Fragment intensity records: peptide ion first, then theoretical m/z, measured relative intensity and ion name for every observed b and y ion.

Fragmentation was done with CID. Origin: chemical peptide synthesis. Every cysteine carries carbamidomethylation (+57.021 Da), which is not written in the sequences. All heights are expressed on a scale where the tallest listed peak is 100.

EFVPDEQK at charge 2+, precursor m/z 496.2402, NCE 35
277.118	4	b2
308.650	11	y5++
358.185	49	y6++
376.187	6	b3
519.241	2	y4
616.294	100	y5
715.362	4	y6

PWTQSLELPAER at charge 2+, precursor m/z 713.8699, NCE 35
284.139	27	b2
304.162	1	y2
375.199	2	y3
385.187	12	b3
472.251	100	y4
513.246	16	b4
572.304	2	y10++
585.336	63	y5
600.278	9	b5
665.344	4	y11++
827.462	34	y7
842.404	19	b7
914.494	53	y8
955.488	35	b8
1042.553	29	y9
1052.541	1	b9
1143.600	92	y10
1252.621	5	b11
1329.680	3	y11

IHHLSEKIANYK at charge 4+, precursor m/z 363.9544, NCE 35
194.608	1	b3++
251.150	4	b2
294.666	2	b5++
304.674	3	y5++
310.176	1	y2
320.187	2	b8+++
343.866	2	b9+++
355.869	7	y9+++
368.721	2	y6++
388.209	9	b3
401.556	7	y10+++
423.235	5	b7++
424.219	7	y3
433.243	2	y7++
436.235	3	b11+++
447.242	100	y11+++
476.759	13	y8++
495.256	9	y4
501.293	1	b4
533.301	5	y9++
572.317	2	b10++
601.830	3	y10++
608.340	4	y5

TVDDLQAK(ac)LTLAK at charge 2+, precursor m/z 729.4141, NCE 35
218.150	15	y2
316.150	6	b3
331.234	41	y3
358.239	14	y6++
431.177	15	b4
432.282	79	y4
457.787	3	y8++
513.777	7	b9++
514.329	3	y9++
544.261	20	b5
545.366	82	y5
564.301	11	b10++
571.843	7	y10++
620.843	22	b11++
629.356	38	y11++
656.361	8	b12++
672.320	35	b6
678.890	7	y12++
715.471	62	y6
743.357	15	b7
786.508	90	y7
913.463	42	b8
914.567	100	y8
1026.547	41	b9
1027.651	31	y9
1127.594	42	b10
1142.678	28	y10
1240.678	36	b11
1257.705	89	y11
1311.715	32	b12

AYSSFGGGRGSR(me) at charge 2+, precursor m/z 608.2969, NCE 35
189.135	49	y1
235.108	42	b2
276.167	60	y2
302.170	88	y6++
322.140	23	b3
330.680	14	y7++
333.188	16	y3
404.215	25	y8++
409.172	12	b4
442.206	25	b9++
447.731	30	y9++
470.717	30	b10++
489.289	21	y4
491.247	61	y10++
514.233	33	b11++
546.311	25	y5
556.240	33	b5
572.778	87	y11++
603.332	2	y6
613.262	6	b6
660.354	31	y7
670.283	15	b7
727.305	10	b8
807.422	12	y8
883.406	15	b9
894.454	10	y9
940.427	49	b10
981.486	8	y10
1027.459	100	b11

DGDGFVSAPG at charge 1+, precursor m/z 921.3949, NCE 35
430.230	2	y5
492.173	2	b5
591.241	7	b6
634.320	1	y7
678.273	5	b7
749.310	100	b8
806.368	3	y9
846.363	2	b9

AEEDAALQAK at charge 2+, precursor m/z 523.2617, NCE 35
201.087	33	b2
218.150	10	y2
330.130	11	b3
346.208	25	y3
423.222	11	y8++
445.157	10	b4
459.293	55	y4
487.743	7	y9++
516.194	12	b5
530.330	27	y5
587.231	18	b6
601.367	20	y6
700.315	19	b7
716.394	34	y7
828.373	15	b8
845.436	100	y8
899.411	8	b9

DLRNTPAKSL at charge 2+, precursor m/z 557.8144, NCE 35
219.134	8	y2
347.229	7	y3
349.185	1	b6++
384.704	3	b7++
385.219	3	b3
418.266	1	y4
443.759	4	y8++
448.751	10	b8++
492.267	81	b9++
499.262	5	b4
500.301	100	y9++
515.319	10	y5
600.310	25	b5
616.366	1	y6
730.409	1	y7
768.400	77	b7
886.510	1	y8
896.495	31	b8

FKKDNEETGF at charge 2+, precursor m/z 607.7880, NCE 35
223.108	13	y2
276.171	27	b2
317.171	27	b5++
324.155	21	y3
381.693	8	b6++
404.266	27	b3
446.214	11	b7++
453.198	11	y4
470.206	13	y8++
496.738	77	b8++
519.293	32	b4
525.249	77	b9++
534.254	52	y9++
582.241	5	y5
633.336	8	b5
696.284	16	y6
762.378	31	b6
811.310	5	y7
891.421	71	b7
939.405	100	y8
992.468	18	b8
1049.490	13	b9
1067.500	5	y9

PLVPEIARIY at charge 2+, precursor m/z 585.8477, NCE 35
211.144	21	b2
310.213	25	b3
431.245	7	y7++
438.769	3	b8++
451.266	2	y3
480.779	14	y8++
495.311	9	b9++
522.303	6	y4
536.308	10	b5
537.321	4	y9++
635.388	2	y5
720.429	2	b7
764.430	3	y6
861.483	100	y7
876.530	2	b8
960.551	10	y8

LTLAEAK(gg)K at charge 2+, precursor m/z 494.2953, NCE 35
147.113	2	y1
215.139	31	b2
328.223	4	b3
330.687	1	y5++
387.229	47	y6++
389.251	11	y2
399.260	15	b4
421.243	1	b7++
437.753	23	y7++
460.288	38	y3
528.303	8	b5
589.330	65	y4
599.340	3	b6
660.367	82	y5
773.452	100	y6
841.478	13	b7
874.499	9	y7

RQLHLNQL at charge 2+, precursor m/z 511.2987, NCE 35
260.160	6	y2
268.159	4	b4++
285.167	3	b2
324.701	6	b5++
374.203	12	y3
381.722	34	b6++
398.251	16	b3
445.751	100	b7++
487.287	7	y4
535.310	34	b4
624.346	11	y5
648.394	43	b5
737.430	3	y6
762.437	28	b6
890.495	1	b7

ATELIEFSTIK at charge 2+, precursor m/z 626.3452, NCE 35
260.197	4	y2
298.176	2	y5++
302.135	11	b3
361.245	32	y3
362.697	3	y6++
415.219	37	b4
419.239	3	y7++
448.277	46	y4
528.303	51	b5
540.303	24	y9++
590.827	8	y10++
595.345	54	y5
657.345	21	b6
724.388	100	y6
804.414	22	b7
837.472	96	y7
891.446	26	b8
950.556	25	y8
992.494	6	b9
1079.598	21	y9
1105.578	7	b10

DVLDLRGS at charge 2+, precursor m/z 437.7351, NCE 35
163.071	2	y2
215.103	43	b2
216.632	1	y4++
319.172	5	y3
328.187	15	b3
330.687	16	y6++
356.703	2	b6++
380.222	4	y7++
385.214	1	b7++
432.257	10	y4
443.214	1	b4
547.283	37	y5
556.298	5	b5
660.367	100	y6
712.399	6	b6
769.420	2	b7